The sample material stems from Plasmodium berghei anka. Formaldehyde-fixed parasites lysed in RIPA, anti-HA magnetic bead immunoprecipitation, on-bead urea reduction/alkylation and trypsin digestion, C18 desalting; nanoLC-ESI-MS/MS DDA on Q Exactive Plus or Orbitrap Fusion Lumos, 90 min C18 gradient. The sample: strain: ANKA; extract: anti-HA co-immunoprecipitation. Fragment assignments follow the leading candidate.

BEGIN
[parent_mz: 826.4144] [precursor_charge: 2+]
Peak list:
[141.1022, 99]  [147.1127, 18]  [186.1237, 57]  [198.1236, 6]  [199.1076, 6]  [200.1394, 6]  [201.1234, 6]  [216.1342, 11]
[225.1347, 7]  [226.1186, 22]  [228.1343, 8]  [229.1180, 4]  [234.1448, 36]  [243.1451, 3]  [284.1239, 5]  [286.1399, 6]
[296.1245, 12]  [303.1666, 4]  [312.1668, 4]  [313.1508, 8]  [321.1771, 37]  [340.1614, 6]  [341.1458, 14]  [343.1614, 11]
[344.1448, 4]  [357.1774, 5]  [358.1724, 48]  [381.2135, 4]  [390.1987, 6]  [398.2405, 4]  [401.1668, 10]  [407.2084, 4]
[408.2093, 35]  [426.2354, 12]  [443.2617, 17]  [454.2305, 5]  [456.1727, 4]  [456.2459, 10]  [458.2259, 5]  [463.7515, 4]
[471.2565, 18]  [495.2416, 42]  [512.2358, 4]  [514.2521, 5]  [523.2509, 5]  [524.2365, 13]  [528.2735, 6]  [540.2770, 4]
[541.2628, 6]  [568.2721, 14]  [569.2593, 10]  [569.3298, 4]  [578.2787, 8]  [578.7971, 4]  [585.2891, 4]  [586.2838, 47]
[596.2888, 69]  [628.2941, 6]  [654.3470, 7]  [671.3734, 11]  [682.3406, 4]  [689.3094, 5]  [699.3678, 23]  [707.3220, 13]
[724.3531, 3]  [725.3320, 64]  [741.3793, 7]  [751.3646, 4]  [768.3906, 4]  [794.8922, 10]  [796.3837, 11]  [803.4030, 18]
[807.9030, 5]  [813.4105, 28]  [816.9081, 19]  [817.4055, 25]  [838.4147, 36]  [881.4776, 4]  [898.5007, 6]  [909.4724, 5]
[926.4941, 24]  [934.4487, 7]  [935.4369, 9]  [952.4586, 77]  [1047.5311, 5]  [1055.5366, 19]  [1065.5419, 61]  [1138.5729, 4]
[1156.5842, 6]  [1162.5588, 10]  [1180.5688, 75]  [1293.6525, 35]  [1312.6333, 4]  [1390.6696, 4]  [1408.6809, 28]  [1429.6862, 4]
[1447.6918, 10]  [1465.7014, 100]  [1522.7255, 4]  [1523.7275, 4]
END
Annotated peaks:
  147.1127 y1
  1523.7275 y13
  243.1451 b2
  358.1724 b3
  471.2565 b4
  699.3678 b6
  813.4105 b7
  407.2084 b7 2+
  926.4941 b8
  463.7515 b8 2+
  1055.5366 b9
  528.2735 b9 2+
  186.1237 y2-H2O
  225.1347 b2-H2O
  226.1186 b2-NH3
  340.1614 b3-H2O
  341.1458 b3-NH3
  454.2305 b4-NH3
  682.3406 b6-NH3
  796.3837 b7-NH3
  909.4724 b8-NH3
  1138.5729 b10-H3PO4
  443.2617 a4
  671.3734 a6
  898.5007 a8
Call: KNN[+0.9840]LEVNIET[+79.9663]LVGK
How sure: strong
Formula: C68H119N18O27P